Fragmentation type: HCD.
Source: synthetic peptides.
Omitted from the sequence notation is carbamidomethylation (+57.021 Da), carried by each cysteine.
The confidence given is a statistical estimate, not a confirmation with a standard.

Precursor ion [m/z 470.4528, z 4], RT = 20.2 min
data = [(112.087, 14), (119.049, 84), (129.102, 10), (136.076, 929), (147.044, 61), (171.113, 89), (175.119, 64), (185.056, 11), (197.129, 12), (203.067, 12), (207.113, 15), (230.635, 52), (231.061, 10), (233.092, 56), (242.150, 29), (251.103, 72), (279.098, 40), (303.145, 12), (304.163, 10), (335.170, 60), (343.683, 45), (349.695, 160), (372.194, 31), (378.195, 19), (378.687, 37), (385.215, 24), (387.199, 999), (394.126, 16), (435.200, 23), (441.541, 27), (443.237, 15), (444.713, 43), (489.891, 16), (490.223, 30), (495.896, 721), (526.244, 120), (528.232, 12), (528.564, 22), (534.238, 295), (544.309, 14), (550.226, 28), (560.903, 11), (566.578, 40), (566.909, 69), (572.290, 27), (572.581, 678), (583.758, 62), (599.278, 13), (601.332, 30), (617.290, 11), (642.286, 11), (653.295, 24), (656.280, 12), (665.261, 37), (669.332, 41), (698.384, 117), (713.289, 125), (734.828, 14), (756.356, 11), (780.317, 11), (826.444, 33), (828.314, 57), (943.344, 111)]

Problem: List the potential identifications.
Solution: YDDYRDYDSPERER [99%]

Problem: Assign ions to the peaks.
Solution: imm R-NH3 112.09 | imm Y 136.08 | y1 175.12 | DS-H2O internal 185.06 | DS internal 203.07 | y3++ 230.64 | DD internal 231.06 | a2 251.10 | b2 279.10 | y2 304.16 | y5-NH3++ 335.17 | y5++ 343.68 | y6-H2O++ 378.20 | y6-NH3++ 378.69 | y6++ 387.20 | b3 394.13 | DYR internal 435.20 | y10+++ 441.54 | y3-NH3 443.24 | y7++ 444.71 | y11+++ 495.90 | y8++ 526.24 | y12+++ 534.24 | DDYR internal 550.23 | y13+++ 572.58 | y9++ 583.76 | y10-NH3++ 653.30 | y5-NH3 669.33 | b5 713.29 | y11-NH3++ 734.83 | b6 828.31

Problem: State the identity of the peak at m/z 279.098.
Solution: The ion b2 accounts for m/z 279.098: the first 2 residues (YD), charge 1+.